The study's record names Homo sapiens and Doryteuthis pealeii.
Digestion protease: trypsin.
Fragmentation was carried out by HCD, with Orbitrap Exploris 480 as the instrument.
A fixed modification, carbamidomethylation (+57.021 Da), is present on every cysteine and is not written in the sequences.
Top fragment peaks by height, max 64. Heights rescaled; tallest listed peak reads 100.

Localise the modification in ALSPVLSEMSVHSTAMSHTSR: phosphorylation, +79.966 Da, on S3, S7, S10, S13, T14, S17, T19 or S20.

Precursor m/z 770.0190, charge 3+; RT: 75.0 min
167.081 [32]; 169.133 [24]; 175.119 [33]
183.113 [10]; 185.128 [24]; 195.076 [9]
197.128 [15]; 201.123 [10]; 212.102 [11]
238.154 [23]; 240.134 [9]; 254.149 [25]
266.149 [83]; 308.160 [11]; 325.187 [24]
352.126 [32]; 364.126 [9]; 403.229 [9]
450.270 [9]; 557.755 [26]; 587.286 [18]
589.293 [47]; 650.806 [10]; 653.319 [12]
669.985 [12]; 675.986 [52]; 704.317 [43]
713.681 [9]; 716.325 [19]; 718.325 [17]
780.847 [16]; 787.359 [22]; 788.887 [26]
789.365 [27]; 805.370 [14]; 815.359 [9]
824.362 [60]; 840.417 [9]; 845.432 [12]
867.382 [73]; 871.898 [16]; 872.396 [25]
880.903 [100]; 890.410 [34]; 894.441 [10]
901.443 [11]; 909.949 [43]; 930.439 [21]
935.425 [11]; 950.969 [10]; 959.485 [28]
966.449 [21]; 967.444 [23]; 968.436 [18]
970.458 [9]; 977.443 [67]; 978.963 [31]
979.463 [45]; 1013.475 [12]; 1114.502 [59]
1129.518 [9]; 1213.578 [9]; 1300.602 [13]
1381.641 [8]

The evidence from b3 at 352.126, y15^2 at 824.362 and y16^2 at 880.903 fits S3 and not S7. Modification at S3 explains b3 at 352.126, y15^2 at 824.362 and y16^2 at 880.903; modification at S10 does not. y15^2 at 824.362, y16^2 at 880.903 and y9 at 977.443 can be explained by S3 but not by S13. The modification resides on S3; written in full, ALS[Phospho]PVLSEMSVHSTAMSHTSR.

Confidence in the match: confident, 99%
Annotation:
| m/z | ion |
|---|---|
| 169.133 | PV-CO internal |
| 175.119 | y1 |
| 183.113 | LS-H2O internal |
| 185.128 | b2 |
| 197.128 | PV internal |
| 201.123 | LS internal |
| 254.149 | b3-H3PO4 |
| 352.126 | b3 |
| 364.126 | S[Phospho]PV internal |
| 450.270 | b5-H3PO4 |
| 557.755 | y10^2 |
| 587.286 | y5 |
| 650.806 | y12^2 |
| 716.325 | y13^2 |
| 718.325 | y6 |
| 780.847 | y14^2 |
| 789.365 | y7 |
| 815.359 | y15-H2O^2 |
| 824.362 | y15^2 |
| 871.898 | y16-H2O^2 |
| 872.396 | y8-H2O |
| 880.903 | y16^2 |
| 890.410 | y8 |
| 930.439 | y17^2 |
| 970.458 | y18-NH3^2 |
| 977.443 | y9 |
| 978.963 | y18^2 |
| 979.463 | y18^2 13C |
| 1013.475 | y19-H3PO4^2 |
| 1114.502 | y10 |
| 1213.578 | y11 |
| 1300.602 | y12 |